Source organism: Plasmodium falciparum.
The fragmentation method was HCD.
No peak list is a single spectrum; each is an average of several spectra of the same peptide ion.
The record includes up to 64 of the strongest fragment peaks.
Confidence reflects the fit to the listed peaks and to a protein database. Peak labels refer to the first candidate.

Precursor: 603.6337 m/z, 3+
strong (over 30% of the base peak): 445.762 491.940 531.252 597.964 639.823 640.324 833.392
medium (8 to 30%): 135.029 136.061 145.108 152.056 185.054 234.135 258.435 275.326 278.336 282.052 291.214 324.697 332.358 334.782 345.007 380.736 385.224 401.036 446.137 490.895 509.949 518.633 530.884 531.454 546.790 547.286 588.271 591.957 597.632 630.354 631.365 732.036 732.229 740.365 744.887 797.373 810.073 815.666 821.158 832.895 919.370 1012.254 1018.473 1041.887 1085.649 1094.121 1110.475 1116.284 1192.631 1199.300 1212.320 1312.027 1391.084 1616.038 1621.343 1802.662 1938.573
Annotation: 291.214 [y1], 324.697 [y4²⁺], 445.762 [y6²⁺], 546.790 [y8²⁺], 639.823 [y10²⁺], 797.373 [y13²⁺], 531.252 [b4], 588.271 [b5], 919.370 [b8], 631.365 [y4-NH3], 597.632 [p-H2O³⁺], 597.964 [p-NH3³⁺], 145.108 [intact tag], 547.286 [y8²⁺ iso1], 640.324 [y10²⁺ iso1]
Interpretation: (itraq4)-ADAEGESDLENSRK(itraq4)
Chance of being right: 99%
Lower-ranked matches: nothing close
Formula: C67[13C]6H121N21[15N]2O30; Calculated monoisotopic mass: 1807.8792 Da; Share of listed intensity explained: 33%; Cleavages seen: 7 of 13; Residues whose order the peaks leave open: D2-E4, S7-D8, L9-E10, N11-R13